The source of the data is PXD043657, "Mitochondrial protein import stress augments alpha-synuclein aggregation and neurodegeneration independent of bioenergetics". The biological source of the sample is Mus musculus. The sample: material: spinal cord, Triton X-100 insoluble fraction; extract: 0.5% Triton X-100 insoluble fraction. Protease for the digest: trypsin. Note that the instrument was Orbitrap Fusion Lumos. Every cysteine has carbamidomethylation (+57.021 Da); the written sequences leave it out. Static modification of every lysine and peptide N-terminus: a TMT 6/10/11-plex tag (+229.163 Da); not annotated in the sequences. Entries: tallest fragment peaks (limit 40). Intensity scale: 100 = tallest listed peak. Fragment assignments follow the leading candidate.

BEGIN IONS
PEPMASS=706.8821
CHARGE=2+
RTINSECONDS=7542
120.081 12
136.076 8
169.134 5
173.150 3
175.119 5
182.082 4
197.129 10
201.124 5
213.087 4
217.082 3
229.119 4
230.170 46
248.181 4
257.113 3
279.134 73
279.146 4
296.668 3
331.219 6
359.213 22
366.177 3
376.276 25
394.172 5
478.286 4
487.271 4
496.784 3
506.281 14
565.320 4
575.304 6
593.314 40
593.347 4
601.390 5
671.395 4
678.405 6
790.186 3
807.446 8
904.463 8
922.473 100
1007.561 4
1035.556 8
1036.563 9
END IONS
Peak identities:
182.082  y(1) +Y
279.134  y(2) +P
359.213  b(1) +E
506.281  b(2) +F
593.314  b(3) +S
807.446  b(5) +IT
922.473  b(6) +D
1035.556  b(7) +L
575.304  b(3)-H2O
904.463  b(6)-H2O
331.219  a(1)
478.286  a(2)
565.320  a(3)
1007.561  a(7)
169.134  internal VP-CO
197.129  internal VP
201.124  internal SI
217.082  internal TD
229.119  internal DL
120.081  imm. F
136.076  imm. Y
230.170  tag ion
1036.563  b(7) 13C
Shortlist:
* EFSITDLVPY, 0.99
Chemical formula: C64[13C]4H102N11[15N]O20
Calculated monoisotopic mass: 1411.7438 Da
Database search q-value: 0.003
From protein: Heat shock 70 kDa protein 4L (Hspa4l, P48722)
Precursor neutral mass: 1411.750 Da
Termini: one end was not made by the enzyme